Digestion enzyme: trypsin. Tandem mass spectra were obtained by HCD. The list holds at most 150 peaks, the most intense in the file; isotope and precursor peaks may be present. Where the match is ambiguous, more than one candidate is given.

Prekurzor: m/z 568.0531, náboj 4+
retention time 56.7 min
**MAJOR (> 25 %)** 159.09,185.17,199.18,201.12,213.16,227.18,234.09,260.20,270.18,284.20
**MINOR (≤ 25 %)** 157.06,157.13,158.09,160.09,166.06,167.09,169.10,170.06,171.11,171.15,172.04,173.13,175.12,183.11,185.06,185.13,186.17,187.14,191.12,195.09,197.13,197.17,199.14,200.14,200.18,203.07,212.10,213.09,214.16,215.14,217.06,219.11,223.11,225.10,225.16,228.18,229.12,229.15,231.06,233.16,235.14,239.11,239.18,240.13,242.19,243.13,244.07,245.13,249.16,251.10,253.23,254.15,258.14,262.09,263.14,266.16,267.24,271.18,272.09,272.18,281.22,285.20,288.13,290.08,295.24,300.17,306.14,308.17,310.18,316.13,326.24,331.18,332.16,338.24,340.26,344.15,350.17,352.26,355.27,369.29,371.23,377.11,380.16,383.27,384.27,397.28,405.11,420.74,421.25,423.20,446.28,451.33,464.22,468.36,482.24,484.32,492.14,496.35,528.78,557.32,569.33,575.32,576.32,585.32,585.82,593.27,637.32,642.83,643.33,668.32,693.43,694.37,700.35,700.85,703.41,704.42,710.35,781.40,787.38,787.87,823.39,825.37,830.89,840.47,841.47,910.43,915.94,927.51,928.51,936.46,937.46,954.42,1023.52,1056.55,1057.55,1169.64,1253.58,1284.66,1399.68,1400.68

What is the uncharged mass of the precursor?
Result 2268.183 Da; calc: (m/z − 1.00728) × 4.

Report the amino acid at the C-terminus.
K, that is, lysine.

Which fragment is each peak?
| m/z | ion |
|---|---|
| 260.20 | y2 |
| 446.28 | y3 |
| 575.32 | y4 |
| 703.41 | y5 |
| 235.14 | y5^3 |
| 840.47 | y6 |
| 420.74 | y6^2 |
| 927.51 | y7 |
| 1056.55 | y8 |
| 528.78 | y8^2 |
| 1169.64 | y9 |
| 585.32 | y9^2 |
| 1284.66 | y10 |
| 642.83 | y10^2 |
| 1399.68 | y11 |
| 700.35 | y11^2 |
| 787.38 | y12^2 |
| 830.89 | y13^2 |
| 915.94 | y15^2 |
| 213.16 | b2 |
| 326.24 | b3 |
| 496.35 | b5 |
| 242.19 | y2-H2O |
| 185.17 | a2 |
| 468.36 | a5 |
| 240.13 | internal-GLS-H2O |
| 258.14 | internal-GLS |
| 284.20 | internal-LLG |
| 340.26 | internal-LLL |
| 344.15 | internal-DDL |
| 371.23 | internal-LGLS |
| 377.11 | internal-SC[+71.0371]D |
| 397.28 | internal-LLLG |
| 405.11 | internal-C[+71.0371]DD |
| 482.24 | internal-ESHK |
| 492.14 | internal-SC[+71.0371]DD |
| 159.09 | imm. W |
| 160.09 | imm. W M+1 |
| 186.17 | a2 M+1 |
| 214.16 | b2 M+1 |
| 285.20 | internal-LLG M+1 |
| 576.32 | y4 M+1 |
| 585.82 | y9^2 M+1 |
| 643.33 | y10^2 M+1 |
| 700.85 | y11^2 M+1 |
| 704.42 | y5 M+1 |
| 787.87 | y12^2 M+1 |
| 841.47 | y6 M+1 |
| 928.51 | y7 M+1 |
| 1057.55 | y8 M+1 |
| 1400.68 | y11 M+1 |

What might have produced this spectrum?
#1 VLLLGLSC[+71.0371]DDLESHKEWIK	0.90

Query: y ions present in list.
y2, y3, y4, y5, y6, y7, y8, y9, y10, y11, y12, y13 and y15.

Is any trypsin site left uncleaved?
Number missed: 1, directly after K15.

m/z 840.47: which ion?
m/z 840.47 is y6: the last 6 residues (HKEWIK), charge 1+.